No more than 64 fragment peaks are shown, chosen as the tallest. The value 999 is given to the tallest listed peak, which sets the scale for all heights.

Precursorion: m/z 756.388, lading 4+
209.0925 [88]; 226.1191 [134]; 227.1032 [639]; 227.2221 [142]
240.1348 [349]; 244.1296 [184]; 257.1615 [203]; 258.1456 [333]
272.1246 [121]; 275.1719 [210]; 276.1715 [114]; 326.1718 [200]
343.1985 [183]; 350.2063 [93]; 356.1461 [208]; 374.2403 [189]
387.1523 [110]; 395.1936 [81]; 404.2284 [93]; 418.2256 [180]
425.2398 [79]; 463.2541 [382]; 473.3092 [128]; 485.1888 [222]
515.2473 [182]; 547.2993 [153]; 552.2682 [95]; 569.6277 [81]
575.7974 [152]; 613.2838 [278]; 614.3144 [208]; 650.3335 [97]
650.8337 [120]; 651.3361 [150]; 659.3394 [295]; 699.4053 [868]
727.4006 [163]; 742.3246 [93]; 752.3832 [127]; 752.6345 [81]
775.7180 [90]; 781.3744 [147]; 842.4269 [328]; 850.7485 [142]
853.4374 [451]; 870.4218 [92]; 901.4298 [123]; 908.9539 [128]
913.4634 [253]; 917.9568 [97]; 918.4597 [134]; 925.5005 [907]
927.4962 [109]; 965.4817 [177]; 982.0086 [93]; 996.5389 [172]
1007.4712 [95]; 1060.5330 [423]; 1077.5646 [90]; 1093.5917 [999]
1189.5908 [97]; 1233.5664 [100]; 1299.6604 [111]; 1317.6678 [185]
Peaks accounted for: 226.12 -> b(2)-H2O, 227.10 -> b(2)-NH3, 244.13 -> b(2), 257.16 -> y(2)-H2O, 258.15 -> y(2)-NH3, 272.12 -> int DVG, 275.17 -> y(2), 276.17 -> int FK, 326.17 -> b(3)-NH3, 343.20 -> b(3), 350.21 -> y(6)²⁺, 356.15 -> int EPE, 374.24 -> y(3), 387.15 -> int DVGD, 395.19 -> int PAPE, 425.24 -> int PEVV, 463.25 -> y(8)²⁺, 473.31 -> y(4), 485.19 -> int EPEE, 515.25 -> b(5), 547.30 -> y(10)²⁺, 552.27 -> int PEPEV, 613.28 -> int PEEEK, 614.31 -> b(6), 650.33 -> b(12)-H2O²⁺, 650.83 -> b(12)-H2O²⁺+i, 651.34 -> int PEPEVV, 659.34 -> b(12)²⁺, 699.41 -> y(6), 727.40 -> b(7), 842.43 -> b(8), 850.75 -> b(23)³⁺, 853.44 -> y(15)²⁺, 901.43 -> b(16)²⁺, 908.95 -> y(16)-H2O²⁺, 913.46 -> b(9), 917.96 -> y(16)²⁺, 918.46 -> y(16)²⁺+i, 925.50 -> y(8), 965.48 -> b(17)²⁺, 982.01 -> y(17)²⁺, 996.54 -> y(9), 1060.53 -> b(10), 1093.59 -> y(10), 1299.66 -> b(12)-H2O, 1317.67 -> b(12)
Ranking:
#1 KDVGDVLDAFKEPEEEKPAPEPEVVQK - confident, 99%
Modified residues: none | Elemental formula: C134H212N32O47 | Calculated mass: 3021.5183 Da | Protein's organism: Danio rerio

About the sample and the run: The material is from Danio rerio. Peptides were generated by digestion with trypsin. MS/MS fragmentation: HCD.